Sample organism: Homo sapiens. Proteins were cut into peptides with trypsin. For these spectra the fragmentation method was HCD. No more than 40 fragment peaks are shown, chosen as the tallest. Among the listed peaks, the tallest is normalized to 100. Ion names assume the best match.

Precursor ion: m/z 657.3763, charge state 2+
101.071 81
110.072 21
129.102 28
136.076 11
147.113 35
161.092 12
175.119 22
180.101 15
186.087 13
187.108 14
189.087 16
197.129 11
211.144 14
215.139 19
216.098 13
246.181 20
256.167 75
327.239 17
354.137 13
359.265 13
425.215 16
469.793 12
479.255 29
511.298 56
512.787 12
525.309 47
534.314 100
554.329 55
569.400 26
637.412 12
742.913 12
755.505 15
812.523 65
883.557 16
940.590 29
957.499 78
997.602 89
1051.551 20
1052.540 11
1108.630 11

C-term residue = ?
Lysine, written K.

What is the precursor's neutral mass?
A neutral mass of 1312.738 Da follows from (m/z − 1.00728) × 2.

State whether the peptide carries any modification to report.
None.

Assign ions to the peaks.
y1+ at 147.11 | y2+ at 246.18 | y3+ at 359.27 | y5+ at 569.40 | y7+ at 755.51 | y8+ at 812.52 | y9+ at 883.56 | y10+ at 940.59 | y11+ at 997.60 | b2+ at 189.09 | y1-H2O+ at 129.10 | y12-NH3+ at 1108.63 | y12-H2O++ at 554.33 | b12-NH3+ at 1051.55 | a2+ at 161.09 | internal GGA at 186.09 | immonium Q at 101.07

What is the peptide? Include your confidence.
* TSQGGAGVSPLLVK: very high, 99%

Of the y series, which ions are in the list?
y1, y2, y3, y5, y7, y8, y9, y10 and y11.